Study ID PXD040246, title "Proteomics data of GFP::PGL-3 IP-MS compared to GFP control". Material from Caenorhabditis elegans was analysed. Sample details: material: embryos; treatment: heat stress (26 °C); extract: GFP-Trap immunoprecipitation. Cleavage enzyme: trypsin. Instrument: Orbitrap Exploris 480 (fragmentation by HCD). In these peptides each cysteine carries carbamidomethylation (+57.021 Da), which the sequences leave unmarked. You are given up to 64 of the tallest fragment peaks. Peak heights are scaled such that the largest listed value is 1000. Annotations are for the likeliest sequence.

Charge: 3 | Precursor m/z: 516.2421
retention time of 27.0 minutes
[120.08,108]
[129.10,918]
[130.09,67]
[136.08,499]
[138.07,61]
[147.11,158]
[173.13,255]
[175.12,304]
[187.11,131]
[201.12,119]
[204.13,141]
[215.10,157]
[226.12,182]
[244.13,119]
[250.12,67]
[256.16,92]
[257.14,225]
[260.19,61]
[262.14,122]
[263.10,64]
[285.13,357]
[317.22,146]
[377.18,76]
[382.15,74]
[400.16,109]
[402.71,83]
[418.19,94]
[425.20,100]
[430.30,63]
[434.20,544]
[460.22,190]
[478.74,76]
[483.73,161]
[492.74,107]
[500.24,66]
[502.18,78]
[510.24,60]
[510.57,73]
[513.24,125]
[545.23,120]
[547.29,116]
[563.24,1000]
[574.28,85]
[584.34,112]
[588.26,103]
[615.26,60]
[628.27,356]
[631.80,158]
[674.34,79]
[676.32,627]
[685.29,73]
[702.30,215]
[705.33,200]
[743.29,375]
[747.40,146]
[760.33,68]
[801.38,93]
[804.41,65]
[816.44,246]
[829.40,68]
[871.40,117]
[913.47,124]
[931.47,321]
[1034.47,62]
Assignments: 120.08 -> F immonium | 175.12 -> y1+ | 244.13 -> int DK | 257.14 -> a2+ | 263.10 -> int FD | 285.13 -> b2+ | 377.18 -> y3+ | 382.15 -> b3-H2O+ | 400.16 -> b3+ | 402.71 -> y7++ | 434.20 -> y4+ | 460.22 -> y8++ | 483.73 -> b8-H2O++ | 492.74 -> b8++ | 510.24 -> parent-H2O+++ | 510.57 -> parent-NH3+++ | 513.24 -> b4+ | 545.23 -> y5-H2O+ | 563.24 -> y5+ | 574.28 -> y10++ | 628.27 -> b5+ | 631.80 -> y11++ | 676.32 -> y6+ | 705.33 -> y12++ | 743.29 -> b6+ | 804.41 -> y7+ | 871.40 -> b7+ | 1034.47 -> y9+
Possible identities:
  HFDLDDKLEGSDR (99%)
Formula: C65H99N19O25; Intensity explained: 52%; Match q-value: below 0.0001; From protein: GST_C_6 domain-containing protein (C25H3.7, Q8MQC1); Residues: 113-125; Neutral mass: 1545.704 Da